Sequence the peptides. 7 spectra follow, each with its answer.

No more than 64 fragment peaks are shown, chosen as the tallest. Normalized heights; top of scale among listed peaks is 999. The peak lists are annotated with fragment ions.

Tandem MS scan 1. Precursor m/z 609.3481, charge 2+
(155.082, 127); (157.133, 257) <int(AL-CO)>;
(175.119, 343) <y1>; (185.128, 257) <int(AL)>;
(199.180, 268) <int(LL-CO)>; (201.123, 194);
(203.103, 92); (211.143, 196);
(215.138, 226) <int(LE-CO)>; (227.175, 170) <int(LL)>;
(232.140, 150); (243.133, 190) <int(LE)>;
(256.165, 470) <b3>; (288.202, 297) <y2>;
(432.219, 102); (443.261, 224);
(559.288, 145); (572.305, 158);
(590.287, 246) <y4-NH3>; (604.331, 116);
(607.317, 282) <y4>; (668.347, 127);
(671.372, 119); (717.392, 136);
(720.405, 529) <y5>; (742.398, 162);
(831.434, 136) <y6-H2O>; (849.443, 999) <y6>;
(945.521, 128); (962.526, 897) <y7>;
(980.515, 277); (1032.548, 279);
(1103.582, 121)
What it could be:
  AALLELW(kyn)ELR - 0.85
Theoretical neutral mass: 1216.6816 Da
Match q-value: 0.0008

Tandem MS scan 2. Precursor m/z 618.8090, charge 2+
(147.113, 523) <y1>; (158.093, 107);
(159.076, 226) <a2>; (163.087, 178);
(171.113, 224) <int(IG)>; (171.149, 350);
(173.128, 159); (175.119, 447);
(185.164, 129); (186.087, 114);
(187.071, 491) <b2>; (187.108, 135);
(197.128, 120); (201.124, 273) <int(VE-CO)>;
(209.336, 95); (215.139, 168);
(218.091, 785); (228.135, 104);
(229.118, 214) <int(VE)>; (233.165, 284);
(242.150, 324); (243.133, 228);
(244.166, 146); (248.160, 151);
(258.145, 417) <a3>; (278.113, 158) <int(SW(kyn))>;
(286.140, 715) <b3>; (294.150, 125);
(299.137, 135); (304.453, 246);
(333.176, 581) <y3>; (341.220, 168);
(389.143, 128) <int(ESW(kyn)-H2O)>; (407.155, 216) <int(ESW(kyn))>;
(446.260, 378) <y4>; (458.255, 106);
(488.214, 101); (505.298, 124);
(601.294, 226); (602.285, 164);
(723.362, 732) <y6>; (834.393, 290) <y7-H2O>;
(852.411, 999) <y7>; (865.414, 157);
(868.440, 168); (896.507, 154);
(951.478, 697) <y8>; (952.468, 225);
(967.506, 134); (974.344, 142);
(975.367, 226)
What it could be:
  ADVVESW(kyn)IGEK - 0.90
Theoretical neutral mass: 1235.6034 Da
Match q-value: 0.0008

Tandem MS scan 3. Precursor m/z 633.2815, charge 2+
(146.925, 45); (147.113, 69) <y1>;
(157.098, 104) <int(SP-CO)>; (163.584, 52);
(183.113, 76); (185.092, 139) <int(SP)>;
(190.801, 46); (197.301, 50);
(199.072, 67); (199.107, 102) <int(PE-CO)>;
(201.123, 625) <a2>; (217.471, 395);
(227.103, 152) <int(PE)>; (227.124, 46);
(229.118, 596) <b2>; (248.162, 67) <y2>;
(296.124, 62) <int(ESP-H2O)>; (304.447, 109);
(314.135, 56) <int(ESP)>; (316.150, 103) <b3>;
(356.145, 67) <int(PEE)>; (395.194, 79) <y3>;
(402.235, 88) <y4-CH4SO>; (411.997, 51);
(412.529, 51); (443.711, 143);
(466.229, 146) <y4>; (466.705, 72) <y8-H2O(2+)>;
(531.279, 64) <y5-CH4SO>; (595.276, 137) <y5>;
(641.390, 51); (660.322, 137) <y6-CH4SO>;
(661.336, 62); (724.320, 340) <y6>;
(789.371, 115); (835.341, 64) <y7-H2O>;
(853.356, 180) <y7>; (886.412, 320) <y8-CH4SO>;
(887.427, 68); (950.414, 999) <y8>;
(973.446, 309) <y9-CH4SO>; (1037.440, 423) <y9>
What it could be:
  VESPEEEAM(ox)TK - 0.99
Theoretical neutral mass: 1264.5493 Da
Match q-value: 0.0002

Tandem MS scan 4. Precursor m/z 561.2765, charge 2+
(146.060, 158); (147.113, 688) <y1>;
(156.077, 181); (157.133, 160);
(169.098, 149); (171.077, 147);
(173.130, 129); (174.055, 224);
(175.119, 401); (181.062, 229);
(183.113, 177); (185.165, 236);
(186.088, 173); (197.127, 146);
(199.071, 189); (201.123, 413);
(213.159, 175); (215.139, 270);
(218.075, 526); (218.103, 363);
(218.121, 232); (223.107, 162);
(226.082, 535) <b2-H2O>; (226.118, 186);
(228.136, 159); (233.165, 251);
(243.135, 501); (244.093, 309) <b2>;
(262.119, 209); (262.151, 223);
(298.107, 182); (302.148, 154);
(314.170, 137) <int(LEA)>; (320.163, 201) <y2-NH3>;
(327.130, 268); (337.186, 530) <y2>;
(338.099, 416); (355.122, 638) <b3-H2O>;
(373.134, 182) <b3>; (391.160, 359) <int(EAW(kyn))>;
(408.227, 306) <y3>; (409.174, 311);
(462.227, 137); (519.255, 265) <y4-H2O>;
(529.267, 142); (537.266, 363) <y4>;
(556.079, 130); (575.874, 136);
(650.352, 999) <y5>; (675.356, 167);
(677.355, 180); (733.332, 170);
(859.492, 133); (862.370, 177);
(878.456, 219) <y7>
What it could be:
  ENEVLEAW(kyn)K - 0.90
Theoretical neutral mass: 1120.5401 Da
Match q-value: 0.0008

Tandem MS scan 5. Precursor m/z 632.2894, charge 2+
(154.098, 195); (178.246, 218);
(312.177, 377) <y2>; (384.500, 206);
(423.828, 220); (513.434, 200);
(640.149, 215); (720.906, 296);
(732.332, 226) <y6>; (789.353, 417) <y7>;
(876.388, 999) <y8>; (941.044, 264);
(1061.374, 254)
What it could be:
  STAGASGGAYEHR - 0.90
Theoretical neutral mass: 1262.5640 Da
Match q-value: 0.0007

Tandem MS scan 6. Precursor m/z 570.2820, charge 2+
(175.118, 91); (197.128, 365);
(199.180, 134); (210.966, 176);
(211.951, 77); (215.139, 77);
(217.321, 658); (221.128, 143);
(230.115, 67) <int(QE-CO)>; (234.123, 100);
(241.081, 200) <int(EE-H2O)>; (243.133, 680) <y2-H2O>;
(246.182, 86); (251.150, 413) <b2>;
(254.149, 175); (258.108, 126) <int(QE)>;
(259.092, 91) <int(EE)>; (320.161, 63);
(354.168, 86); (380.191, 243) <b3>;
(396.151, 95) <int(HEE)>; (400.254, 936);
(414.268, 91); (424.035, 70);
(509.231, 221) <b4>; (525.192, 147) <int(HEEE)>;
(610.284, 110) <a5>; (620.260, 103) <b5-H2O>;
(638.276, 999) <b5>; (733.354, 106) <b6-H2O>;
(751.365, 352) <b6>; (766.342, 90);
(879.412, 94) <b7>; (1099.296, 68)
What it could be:
  LHEEEIQEL - 0.99
Theoretical neutral mass: 1138.5506 Da
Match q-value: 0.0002

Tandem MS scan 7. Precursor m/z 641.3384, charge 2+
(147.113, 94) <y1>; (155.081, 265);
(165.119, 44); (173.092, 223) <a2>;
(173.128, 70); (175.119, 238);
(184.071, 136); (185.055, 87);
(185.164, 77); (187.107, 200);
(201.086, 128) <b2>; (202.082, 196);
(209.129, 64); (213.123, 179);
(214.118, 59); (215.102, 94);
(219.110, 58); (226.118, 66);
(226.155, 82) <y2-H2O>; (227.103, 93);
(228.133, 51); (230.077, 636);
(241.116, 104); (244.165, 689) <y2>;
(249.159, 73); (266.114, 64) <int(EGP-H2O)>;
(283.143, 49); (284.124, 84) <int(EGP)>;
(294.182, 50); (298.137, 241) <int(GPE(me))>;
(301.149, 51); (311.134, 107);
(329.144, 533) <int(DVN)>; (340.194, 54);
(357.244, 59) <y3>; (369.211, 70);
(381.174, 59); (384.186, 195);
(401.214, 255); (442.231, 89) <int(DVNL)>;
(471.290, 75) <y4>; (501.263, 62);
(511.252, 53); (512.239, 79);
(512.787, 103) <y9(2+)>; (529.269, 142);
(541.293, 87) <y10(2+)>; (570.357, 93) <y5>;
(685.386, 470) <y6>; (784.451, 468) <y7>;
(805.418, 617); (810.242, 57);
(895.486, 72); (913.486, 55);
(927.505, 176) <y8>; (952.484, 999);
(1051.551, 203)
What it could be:
  AEGPE(me)VDVNLPK - 0.85
Theoretical neutral mass: 1280.6612 Da
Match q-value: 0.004

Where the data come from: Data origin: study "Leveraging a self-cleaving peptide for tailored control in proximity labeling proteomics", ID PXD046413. Sample source (organism): Homo sapiens. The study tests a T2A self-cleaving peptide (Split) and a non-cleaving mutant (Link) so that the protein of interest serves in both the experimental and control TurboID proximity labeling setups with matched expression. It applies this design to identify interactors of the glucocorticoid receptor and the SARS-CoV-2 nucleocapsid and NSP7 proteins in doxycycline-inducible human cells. The protein sample was treated with trypsin for digestion. Instrument used: Q Exactive HF. The software merged each recognised isotope cluster into one peak at charge 1.